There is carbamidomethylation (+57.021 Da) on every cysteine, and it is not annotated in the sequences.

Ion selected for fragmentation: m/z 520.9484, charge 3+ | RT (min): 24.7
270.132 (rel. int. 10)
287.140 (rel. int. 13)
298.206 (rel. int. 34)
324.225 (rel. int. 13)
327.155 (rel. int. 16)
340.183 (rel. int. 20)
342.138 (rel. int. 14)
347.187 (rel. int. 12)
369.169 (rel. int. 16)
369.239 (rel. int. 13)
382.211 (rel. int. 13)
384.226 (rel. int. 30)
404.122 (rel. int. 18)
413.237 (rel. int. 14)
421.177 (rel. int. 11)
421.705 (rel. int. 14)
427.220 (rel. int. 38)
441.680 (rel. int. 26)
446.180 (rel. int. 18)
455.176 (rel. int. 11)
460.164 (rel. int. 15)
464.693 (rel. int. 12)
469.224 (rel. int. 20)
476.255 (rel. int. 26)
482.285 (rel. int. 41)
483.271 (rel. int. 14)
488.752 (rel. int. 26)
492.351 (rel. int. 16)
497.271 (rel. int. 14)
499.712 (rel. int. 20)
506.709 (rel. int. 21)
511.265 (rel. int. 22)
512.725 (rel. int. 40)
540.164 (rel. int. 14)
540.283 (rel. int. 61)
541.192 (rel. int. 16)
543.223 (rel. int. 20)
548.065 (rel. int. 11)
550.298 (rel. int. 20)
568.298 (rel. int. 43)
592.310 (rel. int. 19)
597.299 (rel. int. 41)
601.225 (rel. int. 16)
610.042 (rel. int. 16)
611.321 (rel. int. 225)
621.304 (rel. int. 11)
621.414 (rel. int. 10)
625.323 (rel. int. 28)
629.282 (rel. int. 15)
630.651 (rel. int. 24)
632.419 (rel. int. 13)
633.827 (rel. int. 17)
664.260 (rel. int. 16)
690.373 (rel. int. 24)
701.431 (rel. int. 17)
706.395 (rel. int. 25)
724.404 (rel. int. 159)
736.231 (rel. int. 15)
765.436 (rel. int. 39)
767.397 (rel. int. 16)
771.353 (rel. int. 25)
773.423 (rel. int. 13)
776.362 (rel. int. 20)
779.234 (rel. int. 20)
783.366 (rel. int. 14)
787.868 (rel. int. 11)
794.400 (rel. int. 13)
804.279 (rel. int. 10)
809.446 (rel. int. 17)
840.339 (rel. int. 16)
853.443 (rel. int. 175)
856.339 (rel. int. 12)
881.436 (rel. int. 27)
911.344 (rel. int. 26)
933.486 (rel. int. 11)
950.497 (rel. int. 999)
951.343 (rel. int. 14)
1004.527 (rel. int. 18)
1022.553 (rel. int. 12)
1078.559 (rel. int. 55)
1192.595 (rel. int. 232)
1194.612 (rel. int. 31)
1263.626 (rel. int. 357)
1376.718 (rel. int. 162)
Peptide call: ALLAGGGAPEIEVAHR - 99%
Elemental formula: C68H113N21O21
Precursor error: -11.9 ppm
Matched intensity: 68%
Bonds covered: 12 of 15
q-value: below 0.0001
Source protein: T-complex protein 1 subunit delta (PDIGIT_LOCUS4559, A0A9W4U8Y1)
Residues: 414-429
Taxon: Periconia digitata
Observed mass: 1559.823 Da
Residues the ladder does not order: V13-R16
Matched peaks: b3 (298.206), int. PEI (340.183), int. IEVA (413.237), y7^2 (427.220), int. PEIE (469.224), y4 (482.285), y15^3 (497.271), y9^2 (511.265), y11^2 (568.298), y5 (611.321), y6-H2O (706.395), y6 (724.404), y7 (853.443), y8-NH3 (933.486), y8 (950.497), y10 (1078.559), y12 (1192.595), y13 (1263.626), y14 (1376.718)

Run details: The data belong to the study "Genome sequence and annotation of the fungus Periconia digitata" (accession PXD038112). Organism: Periconia digitata. The sample: strain: Y3 (CNCM I-4278); material: mycelium. Protein digestion was performed with trypsin. MS instrument: timsTOF Pro.